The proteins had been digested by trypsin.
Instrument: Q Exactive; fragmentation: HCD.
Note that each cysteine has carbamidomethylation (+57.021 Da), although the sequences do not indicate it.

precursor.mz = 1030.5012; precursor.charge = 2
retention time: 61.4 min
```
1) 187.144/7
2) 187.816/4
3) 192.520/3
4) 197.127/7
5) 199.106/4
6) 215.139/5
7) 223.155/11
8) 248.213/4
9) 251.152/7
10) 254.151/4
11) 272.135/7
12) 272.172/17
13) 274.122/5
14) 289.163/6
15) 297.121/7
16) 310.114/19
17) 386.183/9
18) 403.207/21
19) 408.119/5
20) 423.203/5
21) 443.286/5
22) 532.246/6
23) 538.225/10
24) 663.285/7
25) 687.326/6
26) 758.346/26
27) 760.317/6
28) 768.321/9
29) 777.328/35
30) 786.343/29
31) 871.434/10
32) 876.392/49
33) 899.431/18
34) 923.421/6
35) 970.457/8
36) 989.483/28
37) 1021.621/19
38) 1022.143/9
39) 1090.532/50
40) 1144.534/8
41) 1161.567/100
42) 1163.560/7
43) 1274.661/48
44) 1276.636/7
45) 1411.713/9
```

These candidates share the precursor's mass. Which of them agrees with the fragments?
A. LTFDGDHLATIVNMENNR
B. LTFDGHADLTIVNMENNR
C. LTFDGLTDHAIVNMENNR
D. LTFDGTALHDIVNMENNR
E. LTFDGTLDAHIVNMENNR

Answer: A

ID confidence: very strong, 99%
Annotated peaks:
- 187.144: a2
- 197.127: b2-H2O
- 215.139: b2
- 223.155: int. HL-CO
- 251.152: int. HL
- 272.135: y2-NH3
- 289.163: y2
- 310.114: int. GDH
- 386.183: y3-NH3
- 403.207: y3
- 532.246: y4
- 663.285: y5
- 758.346: a7
- 760.317: y6-NH3
- 768.321: b7-H2O
- 777.328: y6
- 786.343: b7
- 871.434: a8
- 876.392: y7
- 899.431: b8
- 923.421: y16++
- 970.457: b9
- 989.483: y8
- 1090.532: y9
- 1144.534: y10-NH3
- 1161.567: y10
- 1274.661: y11
- 1411.713: y12